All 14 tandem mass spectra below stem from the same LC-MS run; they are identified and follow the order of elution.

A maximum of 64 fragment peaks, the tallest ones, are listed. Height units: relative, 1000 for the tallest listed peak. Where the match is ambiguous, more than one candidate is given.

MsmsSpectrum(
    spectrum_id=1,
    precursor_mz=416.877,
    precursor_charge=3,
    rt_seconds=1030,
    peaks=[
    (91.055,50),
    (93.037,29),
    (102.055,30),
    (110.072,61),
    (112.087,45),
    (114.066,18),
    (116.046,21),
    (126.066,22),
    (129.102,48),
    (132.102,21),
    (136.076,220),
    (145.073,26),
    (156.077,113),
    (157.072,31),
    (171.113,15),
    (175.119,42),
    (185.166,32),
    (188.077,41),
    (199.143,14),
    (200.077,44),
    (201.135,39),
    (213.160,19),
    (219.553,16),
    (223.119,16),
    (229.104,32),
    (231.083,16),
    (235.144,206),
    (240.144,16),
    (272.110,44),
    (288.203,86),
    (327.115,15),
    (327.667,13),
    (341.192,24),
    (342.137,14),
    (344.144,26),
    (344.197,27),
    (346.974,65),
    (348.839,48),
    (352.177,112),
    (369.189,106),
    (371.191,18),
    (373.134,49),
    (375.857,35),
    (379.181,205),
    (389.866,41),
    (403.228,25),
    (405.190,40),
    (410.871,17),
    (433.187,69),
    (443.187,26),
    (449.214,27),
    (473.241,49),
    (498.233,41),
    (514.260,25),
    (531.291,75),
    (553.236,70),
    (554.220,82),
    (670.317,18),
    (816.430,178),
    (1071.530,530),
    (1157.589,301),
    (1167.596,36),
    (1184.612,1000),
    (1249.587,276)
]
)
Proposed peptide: M[Oxidation]REERQDRL - 90%
Mods: oxidation on M1 | Theoretical neutral mass: 1247.6041 Da | Bond coverage: 7 of 8 | Taxon: Homo sapiens | Neutral mass: 1247.609 Da
Peak identities: 816.430 = y6; 369.189 = b3-CH4SO; 288.203 = y2; 531.291 = y4; 433.187 = b3; 473.241 = y7++; 112.087 = imm. R-NH3; 498.233 = b4-CH4SO; 405.190 = a3; 102.055 = imm. E; 344.197 = y5++; 514.260 = y4-NH3; 403.228 = y3; 132.102 = y1; 410.871 = precursor-H2O+++; 240.144 = b2-CH4SO

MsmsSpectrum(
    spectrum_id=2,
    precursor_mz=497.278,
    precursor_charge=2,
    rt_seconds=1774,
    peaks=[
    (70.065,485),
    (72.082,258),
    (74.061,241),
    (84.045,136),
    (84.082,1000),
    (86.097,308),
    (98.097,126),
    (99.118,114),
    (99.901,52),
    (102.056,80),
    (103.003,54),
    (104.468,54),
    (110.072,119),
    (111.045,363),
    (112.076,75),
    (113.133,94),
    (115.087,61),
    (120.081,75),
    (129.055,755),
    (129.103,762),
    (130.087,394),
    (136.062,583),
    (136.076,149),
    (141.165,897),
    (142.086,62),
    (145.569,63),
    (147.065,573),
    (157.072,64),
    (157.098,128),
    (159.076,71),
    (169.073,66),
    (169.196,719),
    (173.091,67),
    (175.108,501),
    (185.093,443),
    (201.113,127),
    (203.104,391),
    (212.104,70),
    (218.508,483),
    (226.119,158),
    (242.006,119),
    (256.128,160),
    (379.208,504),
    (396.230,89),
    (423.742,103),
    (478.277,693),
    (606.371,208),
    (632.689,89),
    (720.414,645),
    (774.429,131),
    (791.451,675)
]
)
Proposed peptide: TTANKVGRF - 99%
Mods: none | Theoretical neutral mass: 992.5403 Da | Bond coverage: 5 of 8 | Taxon: Homo sapiens | Neutral mass: 992.541 Da
Peak identities: 84.082 = imm. K-NH3; 478.277 = y4; 791.451 = y7; 720.414 = y6; 379.208 = y3; 175.108 = a2; 185.093 = b2-H2O; 203.104 = b2; 72.082 = imm. V; 74.061 = a1; 606.371 = y5; 256.128 = b3-H2O; 774.429 = y7-NH3; 396.230 = y7++; 120.081 = imm. F

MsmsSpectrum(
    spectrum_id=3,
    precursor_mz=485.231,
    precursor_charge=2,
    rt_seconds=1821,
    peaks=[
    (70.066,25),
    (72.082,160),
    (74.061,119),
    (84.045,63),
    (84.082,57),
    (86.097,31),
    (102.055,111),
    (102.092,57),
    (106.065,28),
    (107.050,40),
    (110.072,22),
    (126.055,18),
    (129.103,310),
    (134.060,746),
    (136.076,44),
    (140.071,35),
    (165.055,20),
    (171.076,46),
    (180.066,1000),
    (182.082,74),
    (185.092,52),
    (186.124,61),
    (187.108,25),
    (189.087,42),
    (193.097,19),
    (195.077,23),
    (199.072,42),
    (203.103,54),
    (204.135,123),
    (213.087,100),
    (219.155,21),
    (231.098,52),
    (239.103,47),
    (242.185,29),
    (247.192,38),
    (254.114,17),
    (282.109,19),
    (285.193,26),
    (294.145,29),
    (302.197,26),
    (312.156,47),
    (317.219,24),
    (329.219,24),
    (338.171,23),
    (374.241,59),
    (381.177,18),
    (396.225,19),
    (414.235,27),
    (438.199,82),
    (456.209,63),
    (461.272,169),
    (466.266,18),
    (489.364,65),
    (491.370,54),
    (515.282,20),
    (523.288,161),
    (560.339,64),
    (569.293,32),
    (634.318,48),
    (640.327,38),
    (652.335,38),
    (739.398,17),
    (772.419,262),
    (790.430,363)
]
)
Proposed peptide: ESTEGKVGY - 90%
Mods: none | Theoretical neutral mass: 968.4451 Da | Bond coverage: 6 of 8 | Taxon: Homo sapiens | Neutral mass: 968.447 Da
Peak identities: 523.288 = y5; 72.082 = imm. V; 74.061 = imm. T; 102.055 = a1; 182.082 = y1; 84.045 = imm. E-H2O; 84.082 = imm. K-NH3; 634.318 = y6-H2O; 239.103 = y2; 136.076 = imm. Y; 199.072 = b2-H2O; 189.087 = a2; 652.335 = y6; 338.171 = y3; 466.266 = y4

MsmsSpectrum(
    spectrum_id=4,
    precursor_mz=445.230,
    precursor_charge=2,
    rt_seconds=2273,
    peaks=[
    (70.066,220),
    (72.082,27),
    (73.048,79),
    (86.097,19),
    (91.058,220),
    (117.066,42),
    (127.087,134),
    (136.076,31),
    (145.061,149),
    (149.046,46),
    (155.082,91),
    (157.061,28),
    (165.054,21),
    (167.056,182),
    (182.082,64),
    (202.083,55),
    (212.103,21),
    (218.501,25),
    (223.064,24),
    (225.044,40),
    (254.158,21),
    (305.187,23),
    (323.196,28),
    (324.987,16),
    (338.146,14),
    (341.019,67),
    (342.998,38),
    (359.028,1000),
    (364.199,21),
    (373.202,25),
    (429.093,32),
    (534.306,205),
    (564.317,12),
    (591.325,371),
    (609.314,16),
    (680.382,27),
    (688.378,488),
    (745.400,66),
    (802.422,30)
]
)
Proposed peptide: SGGPGPRVY - 99%
Mods: none | Theoretical neutral mass: 888.4454 Da | Bond coverage: 7 of 8 | Taxon: Homo sapiens | Neutral mass: 888.445 Da
Peak identities: 688.378 = y6; 591.325 = y5; 70.066 = imm. P; 534.306 = y4; 145.061 = b2; 127.087 = int GP-CO; 155.082 = int GP; 745.400 = y7; 182.082 = y1; 202.083 = b3; 117.066 = a2; 136.076 = imm. Y; 802.422 = y8; 72.082 = imm. V; 373.202 = y7++; 212.103 = int GGP; 609.314 = b7; 338.146 = b5-H2O

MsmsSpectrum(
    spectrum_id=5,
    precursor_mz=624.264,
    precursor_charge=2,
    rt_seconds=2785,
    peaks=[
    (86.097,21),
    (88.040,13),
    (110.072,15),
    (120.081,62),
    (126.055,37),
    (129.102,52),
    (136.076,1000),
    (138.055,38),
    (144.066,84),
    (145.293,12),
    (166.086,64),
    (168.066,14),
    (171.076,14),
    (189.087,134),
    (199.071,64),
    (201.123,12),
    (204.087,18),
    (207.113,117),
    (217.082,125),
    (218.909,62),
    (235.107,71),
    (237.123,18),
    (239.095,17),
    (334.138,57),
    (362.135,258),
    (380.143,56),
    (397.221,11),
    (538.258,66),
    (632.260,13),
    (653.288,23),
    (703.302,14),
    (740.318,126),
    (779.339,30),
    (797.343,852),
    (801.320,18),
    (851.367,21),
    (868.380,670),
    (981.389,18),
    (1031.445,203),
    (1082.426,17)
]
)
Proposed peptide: DTYAGSDRDTF - 99%
Mods: none | Theoretical neutral mass: 1246.5102 Da | Bond coverage: 8 of 10 | Taxon: Homo sapiens | Neutral mass: 1246.513 Da
Peak identities: 136.076 = imm. Y; 797.343 = y7; 868.380 = y8; 362.135 = b3-H2O; 1031.445 = y9; 189.087 = a2; 740.318 = y6; 217.082 = b2; 207.113 = int YA-CO; 235.107 = int YA; 538.258 = y4; 199.071 = b2-H2O; 166.086 = y1; 120.081 = imm. F; 380.143 = b3; 779.339 = y7-H2O; 653.288 = y5; 851.367 = y8-NH3; 981.389 = b9; 1082.426 = b10; 88.040 = a1

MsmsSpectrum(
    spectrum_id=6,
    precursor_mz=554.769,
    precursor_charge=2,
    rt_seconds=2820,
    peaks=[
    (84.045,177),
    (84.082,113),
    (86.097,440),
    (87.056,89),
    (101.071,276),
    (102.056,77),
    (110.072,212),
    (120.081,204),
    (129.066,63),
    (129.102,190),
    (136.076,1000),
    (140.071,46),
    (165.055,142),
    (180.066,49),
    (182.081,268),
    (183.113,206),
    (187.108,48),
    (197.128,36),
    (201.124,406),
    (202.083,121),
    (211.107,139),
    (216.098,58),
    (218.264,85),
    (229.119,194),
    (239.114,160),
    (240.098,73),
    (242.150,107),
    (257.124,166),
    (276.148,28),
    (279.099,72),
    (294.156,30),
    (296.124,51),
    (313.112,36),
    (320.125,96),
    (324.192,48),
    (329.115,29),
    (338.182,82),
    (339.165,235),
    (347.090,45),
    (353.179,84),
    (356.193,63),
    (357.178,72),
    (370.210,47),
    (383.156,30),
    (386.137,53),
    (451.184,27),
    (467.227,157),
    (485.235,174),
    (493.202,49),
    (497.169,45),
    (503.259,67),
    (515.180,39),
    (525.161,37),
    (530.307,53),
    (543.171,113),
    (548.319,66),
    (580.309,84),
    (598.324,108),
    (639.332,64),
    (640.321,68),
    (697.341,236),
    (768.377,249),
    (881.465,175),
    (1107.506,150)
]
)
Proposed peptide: EVQQIQSNY - 99%
Mods: none | Theoretical neutral mass: 1107.5197 Da | Bond coverage: 7 of 8 | Taxon: Homo sapiens | Neutral mass: 1107.523 Da
Peak identities: 136.076 = imm. Y; 86.097 = imm. L/I; 201.124 = a2; 101.071 = imm. Q; 182.081 = y1; 339.165 = b3-H2O; 229.119 = b2; 84.045 = imm. E-H2O; 485.235 = b4; 257.124 = int QQ; 467.227 = b4-H2O; 211.107 = b2-H2O; 202.083 = int SN; 598.324 = b5; 242.150 = int QI; 87.056 = imm. N; 580.309 = b5-H2O; 102.056 = a1; 279.099 = y2-NH3; 357.178 = b3; 356.193 = int VQQ; 216.098 = int QS; 296.124 = y2; 493.202 = y4-H2O; 370.210 = int QQI; 383.156 = y3

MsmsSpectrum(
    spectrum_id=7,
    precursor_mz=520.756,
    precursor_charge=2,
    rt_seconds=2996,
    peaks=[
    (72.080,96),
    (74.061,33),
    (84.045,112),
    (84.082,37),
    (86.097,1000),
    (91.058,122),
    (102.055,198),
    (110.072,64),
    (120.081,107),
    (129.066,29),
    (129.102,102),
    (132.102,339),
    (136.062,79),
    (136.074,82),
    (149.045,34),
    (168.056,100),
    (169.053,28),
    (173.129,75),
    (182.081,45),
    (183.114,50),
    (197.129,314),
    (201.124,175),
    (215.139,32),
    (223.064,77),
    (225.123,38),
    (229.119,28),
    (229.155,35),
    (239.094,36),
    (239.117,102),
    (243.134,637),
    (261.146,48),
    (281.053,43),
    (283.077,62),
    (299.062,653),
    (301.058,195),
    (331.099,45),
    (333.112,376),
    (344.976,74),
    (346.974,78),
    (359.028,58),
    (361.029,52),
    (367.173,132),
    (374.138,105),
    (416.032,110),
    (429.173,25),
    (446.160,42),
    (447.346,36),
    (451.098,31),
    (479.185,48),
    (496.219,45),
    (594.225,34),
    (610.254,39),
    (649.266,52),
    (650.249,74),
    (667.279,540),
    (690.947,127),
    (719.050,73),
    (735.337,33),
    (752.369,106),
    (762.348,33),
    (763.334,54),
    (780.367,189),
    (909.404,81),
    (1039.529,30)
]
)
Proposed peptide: THQENGIEI - 99%
Mods: none | Theoretical neutral mass: 1039.4934 Da | Bond coverage: 7 of 8 | Taxon: Homo sapiens | Neutral mass: 1039.497 Da
Peak identities: 86.097 = imm. L/I; 243.134 = y2-H2O; 667.279 = b6; 132.102 = y1; 102.055 = imm. E; 780.367 = b7; 367.173 = b3; 84.045 = imm. E-H2O; 752.369 = a7; 239.117 = b2; 909.404 = b8; 650.249 = b6-NH3; 110.072 = imm. H; 763.334 = b7-NH3; 649.266 = b6-H2O; 479.185 = b4-NH3; 261.146 = y2; 496.219 = b4; 610.254 = b5; 74.061 = a1; 762.348 = b7-H2O; 429.173 = int QENG

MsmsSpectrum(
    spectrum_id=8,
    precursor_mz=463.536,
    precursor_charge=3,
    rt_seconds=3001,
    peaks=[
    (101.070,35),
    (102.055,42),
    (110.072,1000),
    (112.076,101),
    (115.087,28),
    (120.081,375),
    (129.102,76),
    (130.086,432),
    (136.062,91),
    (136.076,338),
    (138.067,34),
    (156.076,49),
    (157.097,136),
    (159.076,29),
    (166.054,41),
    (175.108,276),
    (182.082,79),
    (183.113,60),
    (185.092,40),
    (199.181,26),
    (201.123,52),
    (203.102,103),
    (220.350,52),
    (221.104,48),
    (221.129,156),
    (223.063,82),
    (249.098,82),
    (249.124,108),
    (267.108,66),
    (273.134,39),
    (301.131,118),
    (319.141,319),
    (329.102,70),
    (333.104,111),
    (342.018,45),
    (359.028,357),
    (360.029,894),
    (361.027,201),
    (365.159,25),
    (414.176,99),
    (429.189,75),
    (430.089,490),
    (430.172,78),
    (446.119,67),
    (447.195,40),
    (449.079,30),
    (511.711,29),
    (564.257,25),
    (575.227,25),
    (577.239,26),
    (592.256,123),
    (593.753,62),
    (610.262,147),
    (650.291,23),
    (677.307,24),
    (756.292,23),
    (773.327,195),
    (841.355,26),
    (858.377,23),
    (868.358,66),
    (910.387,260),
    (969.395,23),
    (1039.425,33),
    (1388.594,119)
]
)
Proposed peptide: TTFEHYYQHY - 99%
Mods: none | Theoretical neutral mass: 1387.5833 Da | Bond coverage: 8 of 9 | Taxon: Homo sapiens | Neutral mass: 1387.586 Da
Peak identities: 110.072 = imm. H; 120.081 = imm. F; 136.076 = imm. Y; 319.141 = y2; 175.108 = a2; 910.387 = y6; 773.327 = y5; 221.129 = int TF-CO; 610.262 = y4; 592.256 = y4-H2O; 1388.594 = precursor; 301.131 = y2-H2O; 249.124 = int TF; 203.102 = b2; 414.176 = int FEH; 249.098 = int EH-H2O; 182.082 = y1; 430.172 = y3-NH3; 429.189 = y3-H2O; 267.108 = int EH; 593.753 = y8++; 102.055 = imm. E; 185.092 = b2-H2O; 447.195 = y3; 101.070 = imm. Q; 1039.425 = y7; 577.239 = int FEHY

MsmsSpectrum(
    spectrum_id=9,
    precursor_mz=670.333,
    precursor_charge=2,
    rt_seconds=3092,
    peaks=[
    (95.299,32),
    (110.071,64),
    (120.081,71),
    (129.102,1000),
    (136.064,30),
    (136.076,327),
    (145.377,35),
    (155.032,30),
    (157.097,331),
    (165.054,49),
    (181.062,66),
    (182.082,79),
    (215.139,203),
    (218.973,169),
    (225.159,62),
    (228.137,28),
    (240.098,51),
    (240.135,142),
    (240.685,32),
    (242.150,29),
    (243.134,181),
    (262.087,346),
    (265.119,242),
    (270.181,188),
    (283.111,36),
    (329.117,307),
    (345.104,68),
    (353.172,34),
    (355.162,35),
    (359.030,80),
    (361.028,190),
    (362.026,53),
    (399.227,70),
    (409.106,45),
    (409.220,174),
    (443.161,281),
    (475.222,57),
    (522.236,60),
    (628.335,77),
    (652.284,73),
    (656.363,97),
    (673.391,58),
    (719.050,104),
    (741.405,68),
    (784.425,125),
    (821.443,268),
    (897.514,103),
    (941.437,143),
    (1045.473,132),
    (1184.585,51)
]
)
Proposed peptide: GVIEKEQINM[Oxidation]Y - 99%
Mods: oxidation on M10 | Theoretical neutral mass: 1338.6490 Da | Bond coverage: 8 of 10 | Taxon: Homo sapiens | Neutral mass: 1338.651 Da
Peak identities: 129.102 = a2; 262.087 = int NM[Oxidation]; 157.097 = b2; 136.076 = imm. Y; 329.117 = y2; 443.161 = y3; 265.119 = y2-CH4SO; 215.139 = int IE-CO; 270.181 = b3; 243.134 = int IE; 941.437 = y7; 784.425 = b7; 897.514 = b8; 656.363 = b6; 182.082 = y1; 399.227 = b4; 242.150 = int QI

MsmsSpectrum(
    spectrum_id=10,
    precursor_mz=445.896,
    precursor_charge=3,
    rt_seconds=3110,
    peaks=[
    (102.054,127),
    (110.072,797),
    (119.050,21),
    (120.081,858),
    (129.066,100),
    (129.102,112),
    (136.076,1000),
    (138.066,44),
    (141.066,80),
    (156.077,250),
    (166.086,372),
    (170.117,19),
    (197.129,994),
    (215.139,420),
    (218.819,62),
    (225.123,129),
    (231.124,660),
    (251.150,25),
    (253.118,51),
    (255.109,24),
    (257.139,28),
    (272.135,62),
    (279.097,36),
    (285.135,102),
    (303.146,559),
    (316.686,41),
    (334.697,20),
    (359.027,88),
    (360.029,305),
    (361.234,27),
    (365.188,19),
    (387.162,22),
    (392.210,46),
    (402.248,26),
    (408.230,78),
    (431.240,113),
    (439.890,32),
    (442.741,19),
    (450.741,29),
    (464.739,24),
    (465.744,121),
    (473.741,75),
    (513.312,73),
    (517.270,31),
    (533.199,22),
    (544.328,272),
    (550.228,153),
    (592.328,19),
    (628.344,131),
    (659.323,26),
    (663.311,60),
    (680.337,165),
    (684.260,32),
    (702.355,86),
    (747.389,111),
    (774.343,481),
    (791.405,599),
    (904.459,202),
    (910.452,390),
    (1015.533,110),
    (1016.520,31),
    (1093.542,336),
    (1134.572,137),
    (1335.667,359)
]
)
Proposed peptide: ELYDRDLKHF - 99%
Mods: none | Theoretical neutral mass: 1334.6619 Da | Bond coverage: 7 of 9 | Taxon: Homo sapiens | Neutral mass: 1334.666 Da
Peak identities: 136.076 = imm. Y; 120.081 = imm. F; 110.072 = imm. H; 303.146 = y2; 774.343 = b6-H2O; 215.139 = a2; 166.086 = y1; 1335.667 = precursor; 1093.542 = y8; 544.328 = y4; 550.228 = int YDRD; 225.123 = b2-H2O; 102.054 = a1; 465.744 = y7++; 431.240 = y3; 285.135 = y2-H2O; 408.230 = y6++; 513.312 = int RDLK; 272.135 = int DR; 279.097 = int YD; 439.890 = precursor-H2O+++; 517.270 = b8++; 387.162 = int DRD; 365.188 = y8+++

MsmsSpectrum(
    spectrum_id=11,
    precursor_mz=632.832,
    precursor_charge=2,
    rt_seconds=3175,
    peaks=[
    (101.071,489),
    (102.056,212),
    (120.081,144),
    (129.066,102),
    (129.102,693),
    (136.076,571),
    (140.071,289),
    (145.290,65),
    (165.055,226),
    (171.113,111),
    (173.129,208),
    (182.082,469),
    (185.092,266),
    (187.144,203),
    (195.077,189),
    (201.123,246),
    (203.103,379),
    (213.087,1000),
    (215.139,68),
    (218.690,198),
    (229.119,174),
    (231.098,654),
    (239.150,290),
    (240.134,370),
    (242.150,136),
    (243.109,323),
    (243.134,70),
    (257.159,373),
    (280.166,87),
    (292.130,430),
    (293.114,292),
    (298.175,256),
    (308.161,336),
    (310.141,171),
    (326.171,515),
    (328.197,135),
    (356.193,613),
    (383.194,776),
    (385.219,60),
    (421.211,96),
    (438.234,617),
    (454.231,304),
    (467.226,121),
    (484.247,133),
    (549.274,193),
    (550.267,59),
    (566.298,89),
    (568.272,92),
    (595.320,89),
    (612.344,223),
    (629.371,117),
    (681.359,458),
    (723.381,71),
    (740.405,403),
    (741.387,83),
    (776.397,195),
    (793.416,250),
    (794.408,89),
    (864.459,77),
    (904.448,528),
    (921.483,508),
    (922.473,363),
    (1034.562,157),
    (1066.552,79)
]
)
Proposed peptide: ETIGANLQKQY - 99%
Mods: none | Theoretical neutral mass: 1263.6459 Da | Bond coverage: 8 of 10 | Taxon: Homo sapiens | Neutral mass: 1263.649 Da
Peak identities: 213.087 = b2-H2O; 383.194 = b4-H2O; 231.098 = b2; 438.234 = y3; 356.193 = int NLQ; 136.076 = imm. Y; 904.448 = y8-NH3; 326.171 = b3-H2O; 921.483 = y8; 101.071 = imm. Q; 182.082 = y1; 681.359 = b7-H2O; 292.130 = y2-H2O; 203.103 = a2; 257.159 = int QK; 243.109 = int GAN; 454.231 = b5-H2O; 293.114 = y2-NH3; 793.416 = y6; 102.056 = a1; 187.144 = int TI-CO; 776.397 = y6-NH3; 549.274 = y4-NH3; 310.141 = y2; 1034.562 = y9; 242.150 = int LQ; 171.113 = int IG; 129.066 = int GA; 421.211 = y3-NH3; 568.272 = b6-H2O; 566.298 = y4; 1066.552 = b10-NH3; 864.459 = y7; 215.139 = int TI; 385.219 = int QKQ

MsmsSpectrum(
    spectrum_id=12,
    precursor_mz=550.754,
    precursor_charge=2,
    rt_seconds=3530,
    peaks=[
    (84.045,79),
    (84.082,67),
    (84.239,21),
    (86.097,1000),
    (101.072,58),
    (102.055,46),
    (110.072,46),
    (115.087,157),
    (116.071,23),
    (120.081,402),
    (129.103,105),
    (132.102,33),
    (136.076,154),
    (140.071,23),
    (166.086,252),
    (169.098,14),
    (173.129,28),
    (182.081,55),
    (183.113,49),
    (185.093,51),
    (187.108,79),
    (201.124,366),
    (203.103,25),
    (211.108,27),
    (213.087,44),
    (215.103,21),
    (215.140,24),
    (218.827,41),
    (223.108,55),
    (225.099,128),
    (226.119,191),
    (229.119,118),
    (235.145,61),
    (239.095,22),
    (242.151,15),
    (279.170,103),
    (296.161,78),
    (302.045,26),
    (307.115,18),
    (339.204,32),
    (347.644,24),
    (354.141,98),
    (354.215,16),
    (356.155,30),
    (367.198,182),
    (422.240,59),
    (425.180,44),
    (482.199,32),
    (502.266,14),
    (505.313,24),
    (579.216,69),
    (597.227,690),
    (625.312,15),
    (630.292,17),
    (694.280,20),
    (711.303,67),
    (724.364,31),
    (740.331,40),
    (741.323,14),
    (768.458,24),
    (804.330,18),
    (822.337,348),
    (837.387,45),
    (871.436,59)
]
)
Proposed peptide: SHEAGDPQLF - 99%
Mods: none | Theoretical neutral mass: 1099.4934 Da | Bond coverage: 8 of 9 | Taxon: Homo sapiens | Neutral mass: 1099.493 Da
Peak identities: 86.097 = imm. L/I; 597.227 = b6; 120.081 = imm. F; 822.337 = b8; 166.086 = y1; 226.119 = int PQ; 225.099 = b2; 279.170 = y2; 354.141 = b3; 84.045 = imm. E-H2O; 579.216 = b6-H2O; 101.072 = imm. Q; 185.093 = int DP-CO; 110.072 = imm. H; 102.055 = imm. E; 213.087 = int DP; 425.180 = b4; 339.204 = int PQL; 482.199 = b5; 347.644 = b7++; 694.280 = b7; 804.330 = b8-H2O; 242.151 = int QL

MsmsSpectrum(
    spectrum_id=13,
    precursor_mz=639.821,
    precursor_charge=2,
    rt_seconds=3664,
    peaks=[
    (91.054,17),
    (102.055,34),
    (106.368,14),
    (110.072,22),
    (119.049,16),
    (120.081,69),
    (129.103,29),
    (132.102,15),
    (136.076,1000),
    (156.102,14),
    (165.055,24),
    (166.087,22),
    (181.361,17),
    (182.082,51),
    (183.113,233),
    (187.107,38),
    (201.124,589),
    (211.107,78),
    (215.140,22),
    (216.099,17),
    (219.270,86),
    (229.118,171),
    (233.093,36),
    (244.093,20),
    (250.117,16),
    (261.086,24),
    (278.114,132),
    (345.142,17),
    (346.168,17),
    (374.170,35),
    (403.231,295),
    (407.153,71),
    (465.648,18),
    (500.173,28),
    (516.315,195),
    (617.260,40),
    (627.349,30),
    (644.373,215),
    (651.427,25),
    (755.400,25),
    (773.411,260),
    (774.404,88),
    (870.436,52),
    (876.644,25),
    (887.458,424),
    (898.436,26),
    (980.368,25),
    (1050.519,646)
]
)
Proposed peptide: EVYNEQIRDL - 99%
Mods: none | Theoretical neutral mass: 1277.6252 Da | Bond coverage: 7 of 9 | Taxon: Homo sapiens | Neutral mass: 1277.627 Da
Peak identities: 136.076 = imm. Y; 1050.519 = y8; 201.124 = a2; 887.458 = y7; 403.231 = y3; 773.411 = y6; 644.373 = y5; 516.315 = y4; 229.118 = b2; 278.114 = int YN; 211.107 = b2-H2O; 870.436 = y7-NH3; 617.260 = b5-H2O; 374.170 = b3-H2O; 102.055 = a1; 627.349 = y5-NH3; 755.400 = y6-H2O; 244.093 = int NE; 216.099 = int NE-CO; 250.117 = int YN-CO; 132.102 = y1

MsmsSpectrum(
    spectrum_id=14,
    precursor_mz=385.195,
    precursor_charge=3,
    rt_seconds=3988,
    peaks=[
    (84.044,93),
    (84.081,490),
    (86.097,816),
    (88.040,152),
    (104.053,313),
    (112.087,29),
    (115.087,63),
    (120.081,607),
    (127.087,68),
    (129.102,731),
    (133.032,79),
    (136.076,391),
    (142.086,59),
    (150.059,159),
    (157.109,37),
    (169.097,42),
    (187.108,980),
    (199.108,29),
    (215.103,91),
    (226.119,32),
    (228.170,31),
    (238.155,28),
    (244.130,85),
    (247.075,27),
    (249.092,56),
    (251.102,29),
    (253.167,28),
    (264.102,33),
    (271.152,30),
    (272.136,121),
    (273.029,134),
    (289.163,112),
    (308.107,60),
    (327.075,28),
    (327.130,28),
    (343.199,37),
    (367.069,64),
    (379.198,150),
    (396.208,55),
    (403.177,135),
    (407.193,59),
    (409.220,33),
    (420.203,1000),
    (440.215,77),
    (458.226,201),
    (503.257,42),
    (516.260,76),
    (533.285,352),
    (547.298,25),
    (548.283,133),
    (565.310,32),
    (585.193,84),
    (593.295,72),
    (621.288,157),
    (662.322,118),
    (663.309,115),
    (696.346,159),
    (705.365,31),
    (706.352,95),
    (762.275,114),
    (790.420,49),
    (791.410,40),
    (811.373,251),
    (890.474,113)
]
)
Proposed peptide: DVKDYLRNM - 99%
Mods: none | Theoretical neutral mass: 1152.5597 Da | Bond coverage: 7 of 8 | Taxon: Homo sapiens | Neutral mass: 1152.563 Da
Peak identities: 420.203 = y3; 187.108 = a2; 86.097 = imm. L/I; 84.081 = imm. K-NH3; 136.076 = imm. Y; 533.285 = y4; 104.053 = imm. M; 811.373 = y6; 458.226 = b4; 150.059 = y1; 696.346 = y5; 621.288 = b5; 88.040 = a1; 403.177 = y3-NH3; 548.283 = int DYLR; 890.474 = b7; 215.103 = b2; 244.130 = int KD; 440.215 = b4-H2O; 516.260 = y4-NH3; 593.295 = a5; 407.193 = int KDY; 343.199 = b3; 264.102 = y2; 228.170 = int VK; 271.152 = int RN; 112.087 = imm. R-NH3; 247.075 = y2-NH3; 547.298 = int YLRN

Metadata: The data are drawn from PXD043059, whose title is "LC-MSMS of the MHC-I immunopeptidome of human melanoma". Taxonomy: Homo sapiens. Recorded for this sample: extract: MHC class I immunoprecipitated peptides. No protease digestion was performed before the peptides were measured. The instrument was orbitrap.